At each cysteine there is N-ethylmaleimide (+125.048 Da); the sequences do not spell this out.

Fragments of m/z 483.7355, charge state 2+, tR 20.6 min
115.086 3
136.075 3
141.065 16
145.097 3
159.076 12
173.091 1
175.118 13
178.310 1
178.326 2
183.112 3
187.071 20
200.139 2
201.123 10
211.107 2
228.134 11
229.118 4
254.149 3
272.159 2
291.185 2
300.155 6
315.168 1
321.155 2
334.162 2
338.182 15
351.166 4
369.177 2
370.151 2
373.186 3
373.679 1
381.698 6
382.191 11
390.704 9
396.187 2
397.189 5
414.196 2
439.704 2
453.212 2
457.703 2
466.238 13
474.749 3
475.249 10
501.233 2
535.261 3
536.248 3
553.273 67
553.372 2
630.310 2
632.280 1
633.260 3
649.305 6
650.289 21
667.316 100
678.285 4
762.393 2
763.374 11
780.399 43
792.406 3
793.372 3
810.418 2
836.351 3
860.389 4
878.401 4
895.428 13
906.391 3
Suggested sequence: ADLNSQYR
Certainty: very high, 99%
Precursor mass error: -0.2 ppm | Share of listed intensity explained: 81% | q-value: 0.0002 | Precursor neutral mass: 965.456 Da
Peak assignments: 136.08 is immonium Y | 159.08 is a2 | 175.12 is y1 | 187.07 is b2 | 200.14 is internal LN-CO | 201.12 is internal DL-CO | 228.13 is internal LN | 229.12 is internal DL | 272.16 is a3 | 300.16 is b3 | 315.17 is internal LNS | 321.16 is y2-NH3 | 334.16 is y5 2+ | 338.18 is y2 | 381.70 is y6-H2O 2+ | 382.19 is y6-NH3 2+ | 390.70 is y6 2+ | 396.19 is b4-H2O | 414.20 is b4 | 439.70 is y7-NH3 2+ | 466.24 is y3 | 501.23 is b5 | 535.26 is y4-H2O | 536.25 is y4-NH3 | 553.27 is y4 | 649.31 is y5-H2O | 650.29 is y5-NH3 | 667.32 is y5 | 762.39 is y6-H2O | 763.37 is y6-NH3 | 780.40 is y6 | 878.40 is y7-NH3 | 895.43 is y7

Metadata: Species listed for the study: Yarrowia lipolytica and Rhodotorula toruloides. Recorded for this sample: strain: IFO0880; material: cells; method: label-free data-dependent acquisition, Orbitrap Fusion Lumos. Enzyme: trypsin. Ion dissociation was performed by HCD.